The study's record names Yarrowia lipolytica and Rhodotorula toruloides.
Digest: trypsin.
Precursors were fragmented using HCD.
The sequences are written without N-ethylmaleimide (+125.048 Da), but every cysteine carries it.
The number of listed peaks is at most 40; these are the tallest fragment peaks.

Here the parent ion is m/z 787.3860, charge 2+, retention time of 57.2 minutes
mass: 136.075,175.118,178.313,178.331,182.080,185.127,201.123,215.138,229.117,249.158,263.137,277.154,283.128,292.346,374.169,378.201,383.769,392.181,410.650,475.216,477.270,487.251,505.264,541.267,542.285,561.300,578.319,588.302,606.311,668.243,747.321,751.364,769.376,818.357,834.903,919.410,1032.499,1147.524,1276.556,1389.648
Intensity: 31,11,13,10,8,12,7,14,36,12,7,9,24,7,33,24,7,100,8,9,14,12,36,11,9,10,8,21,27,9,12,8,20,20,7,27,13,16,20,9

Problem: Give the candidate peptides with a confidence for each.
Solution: IALEDLTAEQEADR (near certain)

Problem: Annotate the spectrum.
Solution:
* 175.118 = y1 +R
* 747.321 = y6
* 818.357 = y7 +A
* 919.410 = y8 +T
* 1032.499 = y9 +L
* 1147.524 = y10 +D
* 1276.556 = y11 +E
* 1389.648 = y12 +L
* 185.127 = b2 +IA
* 542.285 = b5 +LED